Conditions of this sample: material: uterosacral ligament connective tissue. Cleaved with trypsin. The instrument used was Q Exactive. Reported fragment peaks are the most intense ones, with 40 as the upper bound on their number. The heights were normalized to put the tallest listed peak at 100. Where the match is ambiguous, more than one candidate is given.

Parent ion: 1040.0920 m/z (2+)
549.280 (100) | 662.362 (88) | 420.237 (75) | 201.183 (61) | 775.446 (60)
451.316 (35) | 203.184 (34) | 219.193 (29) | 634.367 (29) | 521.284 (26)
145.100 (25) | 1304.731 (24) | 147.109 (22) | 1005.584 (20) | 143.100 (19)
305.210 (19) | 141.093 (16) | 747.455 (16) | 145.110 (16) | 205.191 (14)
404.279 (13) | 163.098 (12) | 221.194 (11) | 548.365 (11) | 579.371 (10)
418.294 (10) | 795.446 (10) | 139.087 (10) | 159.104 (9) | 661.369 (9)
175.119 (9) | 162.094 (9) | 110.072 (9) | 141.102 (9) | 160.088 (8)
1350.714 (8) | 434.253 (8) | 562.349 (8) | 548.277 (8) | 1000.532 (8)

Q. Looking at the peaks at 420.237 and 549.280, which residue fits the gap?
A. The separation is 129.043, consistent with glutamate (E) at residue mass 129.043.

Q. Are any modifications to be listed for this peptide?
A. Yes, as follows: an iTRAQ 8-plex tag on the N-terminus and an iTRAQ 8-plex tag on K13.

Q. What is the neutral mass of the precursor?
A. (m/z − 1.00728) × 2 = 2078.169 Da.

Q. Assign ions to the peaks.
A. 305.210: intact tag, 420.237: b1, 451.316: y1, 521.284: a2, 549.280: b2, 562.349: y2-NH3, 579.371: y2, 634.367: a3, 662.362: b3, 747.455: a4, 775.446: b4, 795.446: y4, 1005.584: y6, 1304.731: y9

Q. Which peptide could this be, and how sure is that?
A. [+304.2054]-DEILPTTPISEQK[+304.2054] (99%)

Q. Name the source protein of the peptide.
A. Small ribosomal subunit protein uS3 (RPS3, P23396), residues 215 to 227.

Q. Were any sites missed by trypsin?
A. It has none.

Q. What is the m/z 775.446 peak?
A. m/z 775.446 is due to b4, that is, the first 4 residues (DEIL), charge 1+.

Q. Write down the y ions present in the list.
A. y1, y2, y4, y6 and y9.